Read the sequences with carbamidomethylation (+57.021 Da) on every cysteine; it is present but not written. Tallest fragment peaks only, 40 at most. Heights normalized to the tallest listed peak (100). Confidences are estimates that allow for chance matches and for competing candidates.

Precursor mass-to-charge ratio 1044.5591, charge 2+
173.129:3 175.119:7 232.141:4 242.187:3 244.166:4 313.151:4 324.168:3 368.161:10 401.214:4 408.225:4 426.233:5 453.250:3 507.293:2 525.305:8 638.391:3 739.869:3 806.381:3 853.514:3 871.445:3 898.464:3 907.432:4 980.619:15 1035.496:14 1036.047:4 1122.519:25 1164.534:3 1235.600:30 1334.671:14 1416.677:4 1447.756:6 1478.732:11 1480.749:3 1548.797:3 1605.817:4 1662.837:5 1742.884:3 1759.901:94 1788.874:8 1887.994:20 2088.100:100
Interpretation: SLKPGGTLVISGATSGFNPER
Match confidence: 99%
Modified residues: none | Calculated monoisotopic mass: 2087.1011 Da | Mass error: +1.2 ppm | Intensity explained: 82% | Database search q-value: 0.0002 | Protein: Alcohol dehydrogenase (SRIMR7_13025, A0ABY3YYF3) | Organism: Streptomyces rimosus | Observed mass: 2087.104 Da
Annotation:
173.129 3 a2
175.119 7 y1
232.141 4 n/a
242.187 3 int(LK)
244.166 4 n/a
313.151 4 int(PGGT)
324.168 3 n/a
368.161 10 n/a
401.214 4 y3
408.225 4 n/a
426.233 5 int(PGGTL)
453.250 3 n/a
507.293 2 n/a
525.305 8 int(PGGTLV)
638.391 3 n/a
739.869 3 n/a
806.381 3 y7
853.514 3 b9
871.445 3 y18-H2O(2+)
898.464 3 n/a
907.432 4 y8
980.619 15 n/a
1035.496 14 y10
1036.047 4 precursor-NH3(2+)
1122.519 25 y11
1164.534 3 n/a
1235.600 30 y12
1334.671 14 y13
1416.677 4 n/a
1447.756 6 y14
1478.732 11 n/a
1480.749 3 n/a
1548.797 3 y15
1605.817 4 y16
1662.837 5 y17
1742.884 3 y18-NH3
1759.901 94 y18
1788.874 8 n/a
1887.994 20 y19
2088.100 100 precursor

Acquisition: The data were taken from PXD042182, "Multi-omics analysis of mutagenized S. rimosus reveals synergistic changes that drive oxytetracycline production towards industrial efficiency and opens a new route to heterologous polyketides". Taxon: Streptomyces rimosus subsp. rimosus. Experimental condition: material: cells. Proteolytic enzyme: trypsin. These spectra were measured on Q Exactive HF. Peaks come from MaxQuant's processed lists, in which most multiply charged fragments are given as 1+.